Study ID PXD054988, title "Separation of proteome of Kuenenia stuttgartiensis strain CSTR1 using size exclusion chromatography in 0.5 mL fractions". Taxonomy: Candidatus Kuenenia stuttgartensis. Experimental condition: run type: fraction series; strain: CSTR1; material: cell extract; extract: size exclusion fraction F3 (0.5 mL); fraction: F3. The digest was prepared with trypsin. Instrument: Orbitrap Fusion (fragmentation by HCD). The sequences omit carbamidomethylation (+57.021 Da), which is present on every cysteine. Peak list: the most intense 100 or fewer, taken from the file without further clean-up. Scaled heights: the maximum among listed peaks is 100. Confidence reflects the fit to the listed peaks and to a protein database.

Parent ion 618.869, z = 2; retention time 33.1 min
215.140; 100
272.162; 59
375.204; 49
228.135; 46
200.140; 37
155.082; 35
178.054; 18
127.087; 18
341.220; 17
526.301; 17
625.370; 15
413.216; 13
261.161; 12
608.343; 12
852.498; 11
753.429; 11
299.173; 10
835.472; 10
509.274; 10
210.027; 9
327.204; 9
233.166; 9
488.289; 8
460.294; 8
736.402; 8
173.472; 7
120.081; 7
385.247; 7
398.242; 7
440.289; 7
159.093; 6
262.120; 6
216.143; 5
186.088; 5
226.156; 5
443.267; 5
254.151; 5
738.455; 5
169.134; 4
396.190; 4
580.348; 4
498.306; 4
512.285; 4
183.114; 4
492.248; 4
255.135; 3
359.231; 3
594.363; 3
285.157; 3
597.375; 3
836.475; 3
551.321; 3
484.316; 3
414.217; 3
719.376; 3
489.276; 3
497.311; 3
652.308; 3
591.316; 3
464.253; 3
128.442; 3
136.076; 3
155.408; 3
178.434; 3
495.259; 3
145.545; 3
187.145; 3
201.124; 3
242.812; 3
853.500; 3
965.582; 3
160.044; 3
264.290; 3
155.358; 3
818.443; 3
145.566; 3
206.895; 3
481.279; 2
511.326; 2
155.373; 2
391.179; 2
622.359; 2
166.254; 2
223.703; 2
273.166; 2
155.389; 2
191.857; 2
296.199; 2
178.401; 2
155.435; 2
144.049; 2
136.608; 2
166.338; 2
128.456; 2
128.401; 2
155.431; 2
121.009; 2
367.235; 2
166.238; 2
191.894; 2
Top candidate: NIGQIVQVIGPV
Posterior probability: 99%
Alternative assignments: none close
Modifications: none | Chemical formula: C56H97N15O16 | Calculated monoisotopic mass: 1235.7238 Da | Bonds covered: 9 of 11 | Protein: ATP synthase subunit beta (atpD, Q1Q3H0) | Residues: 8-19 | Organism: Kuenenia stuttgartiensis | Precursor neutral mass: 1235.723 Da | Specificity: one end was not made by the enzyme | Order not shown by the fragments: N1-I2, P11-V12
Peak labels: 127.087 [int(GP-CO)] | 155.082 [int(GP)] | 186.088 [int(GQ)] | 200.140 [a2] | 215.140 [y2] | 216.143 [y2 isotope] | 228.135 [b2] | 254.151 [y3-H2O] | 272.162 [y3] | 273.166 [y3 isotope] | 285.157 [b3] | 299.173 [int(IGQ)] | 327.204 [int(VQV)] | 341.220 [int(QIV)] | 367.235 [y4-H2O] | 385.247 [y4] | 396.190 [b4-NH3] | 398.242 [int(GQIV)] | 413.216 [b4] | 414.217 [b4 isotope] | 440.289 [int(IVQV)] | 484.316 [y5] | 498.306 [a5] | 509.274 [b5-NH3] | 526.301 [b5] | 597.375 [a6] | 608.343 [b6-NH3] | 625.370 [b6] | 736.402 [b7-NH3] | 753.429 [b7] | 835.472 [b8-NH3] | 836.475 [b8-NH3 isotope] | 852.498 [b8] | 853.500 [b8 isotope] | 965.582 [b9]